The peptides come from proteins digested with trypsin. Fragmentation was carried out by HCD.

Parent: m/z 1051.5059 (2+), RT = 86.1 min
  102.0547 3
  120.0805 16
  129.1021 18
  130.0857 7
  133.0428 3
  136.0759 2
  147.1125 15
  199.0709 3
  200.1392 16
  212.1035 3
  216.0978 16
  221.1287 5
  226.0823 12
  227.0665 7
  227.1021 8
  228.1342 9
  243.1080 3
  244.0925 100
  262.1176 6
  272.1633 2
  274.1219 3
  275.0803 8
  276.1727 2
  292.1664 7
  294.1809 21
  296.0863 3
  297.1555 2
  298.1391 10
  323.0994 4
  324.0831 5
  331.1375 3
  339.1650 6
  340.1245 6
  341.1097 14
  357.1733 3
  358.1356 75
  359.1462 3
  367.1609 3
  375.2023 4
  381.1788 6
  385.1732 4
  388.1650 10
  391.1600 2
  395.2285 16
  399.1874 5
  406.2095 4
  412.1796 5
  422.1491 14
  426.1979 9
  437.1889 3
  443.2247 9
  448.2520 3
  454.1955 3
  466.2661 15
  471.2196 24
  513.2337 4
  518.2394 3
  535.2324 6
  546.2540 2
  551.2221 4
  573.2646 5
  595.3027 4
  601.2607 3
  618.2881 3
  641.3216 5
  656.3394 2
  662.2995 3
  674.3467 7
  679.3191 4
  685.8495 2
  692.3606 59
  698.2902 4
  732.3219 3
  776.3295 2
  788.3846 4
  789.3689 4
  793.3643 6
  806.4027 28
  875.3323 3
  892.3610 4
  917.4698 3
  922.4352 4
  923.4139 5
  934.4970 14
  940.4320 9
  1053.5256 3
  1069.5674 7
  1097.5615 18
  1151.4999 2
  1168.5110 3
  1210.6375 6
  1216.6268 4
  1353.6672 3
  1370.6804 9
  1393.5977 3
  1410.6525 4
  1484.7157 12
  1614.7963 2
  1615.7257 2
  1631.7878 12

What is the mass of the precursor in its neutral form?
Evaluating 2 × (m/z − 1.00728) gives 2100.997 Da.

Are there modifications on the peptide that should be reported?
Yes, modified as follows: carbamidomethylation on C7.

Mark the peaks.
147.1125 = y1 +K, 294.1809 = y2 +F, 395.2285 = y3 +T, 466.2661 = y4 +A, 595.3027 = y5 +E, 692.3606 = y6 +P, 806.4027 = y7 +N, 934.4970 = y8 +K, 1097.5615 = y9 +Y, 1210.6375 = y10 +L, 1370.6804 = y11 +C(+57.02), 1484.7157 = y12 +N, 1631.7878 = y13 +F, 244.0925 = b2 +NE, 358.1356 = b3 +N, 471.2196 = b4 +I, 618.2881 = b5 +F, 892.3610 = b7 +NC(+57.02), 1168.5110 = b9 +LY, 1410.6525 = b11 +KN, 129.1021 = y1-H2O, 130.0857 = y1-NH3, 276.1727 = y2-H2O, 448.2520 = y4-H2O, 674.3467 = y6-H2O, 917.4698 = y8-NH3, 226.0823 = b2-H2O, 227.0665 = b2-NH3, 340.1245 = b3-H2O, 341.1097 = b3-NH3, 454.1955 = b4-NH3, 601.2607 = b5-NH3, 875.3323 = b7-NH3, 216.0978 = a2, 443.2247 = a4, 200.1392 = NI-CO internal, 212.1035 = NP internal, 227.1021 = PE internal, 228.1342 = NI internal, 262.1176 = FN internal, 274.1219 = C(+57.02)L internal, 275.0803 = NC(+57.02) internal, 292.1664 = YK internal, 298.1391 = PEA internal, 375.2023 = NIF internal, 388.1650 = NC(+57.02)L internal, 399.1874 = PEAT internal, 406.2095 = YKN internal, 412.1796 = NPEA internal, 422.1491 = FNC(+57.02) internal, 535.2324 = IFNC(+57.02) internal, 546.2540 = PEATF internal, 102.0547 = E immonium, 120.0805 = F immonium, 133.0428 = C(cam) immonium, 136.0759 = Y immonium

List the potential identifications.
{"NENIFNC(+57.02)LYKNPEATFK": "very high"}

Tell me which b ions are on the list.
b2, b3, b4, b5, b7, b9 and b11.

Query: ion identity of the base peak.
What appears at m/z 244.0925 is b2, namely the first 2 residues (NE), charge 1+.